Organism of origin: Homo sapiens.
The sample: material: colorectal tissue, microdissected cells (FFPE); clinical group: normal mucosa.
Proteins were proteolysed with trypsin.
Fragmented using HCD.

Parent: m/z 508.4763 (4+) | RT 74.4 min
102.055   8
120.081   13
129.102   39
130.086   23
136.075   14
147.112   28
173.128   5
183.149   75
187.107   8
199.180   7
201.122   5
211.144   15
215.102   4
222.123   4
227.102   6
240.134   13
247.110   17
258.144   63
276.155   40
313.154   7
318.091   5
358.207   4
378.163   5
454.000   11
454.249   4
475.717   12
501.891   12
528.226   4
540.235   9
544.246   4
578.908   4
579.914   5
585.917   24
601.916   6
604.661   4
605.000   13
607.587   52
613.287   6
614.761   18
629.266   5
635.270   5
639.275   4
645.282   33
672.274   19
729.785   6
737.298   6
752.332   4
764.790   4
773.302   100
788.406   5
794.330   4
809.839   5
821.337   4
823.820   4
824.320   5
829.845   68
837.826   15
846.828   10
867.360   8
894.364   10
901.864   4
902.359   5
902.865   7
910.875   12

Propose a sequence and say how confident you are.
PLSDDYDRSRC[+57.0215]QFDEK 99%

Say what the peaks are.
y1 = 147.11; y2 = 276.16; y9^2 = 613.29; y11^2 = 752.33; y11^3 = 501.89; y12^2 = 809.84; y12^3 = 540.24; y13^2 = 867.36; y14^2 = 910.88; y14^3 = 607.59; y15^3 = 645.28; b2 = 211.14; b5 = 528.23; b14^3 = 585.92; y1-H2O = 129.10; y1-NH3 = 130.09; y2-H2O = 258.14; y14-H2O^2 = 901.86; y14-NH3^2 = 902.36; a2 = 183.15; int(LS-CO) = 173.13; int(LS) = 201.12; int(SDD) = 318.09; imm E = 102.06; imm F = 120.08; imm Y = 136.08; y14-NH3^2+i = 902.87

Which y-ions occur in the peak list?
y1, y2, y9, y11, y12, y13, y14 and y15.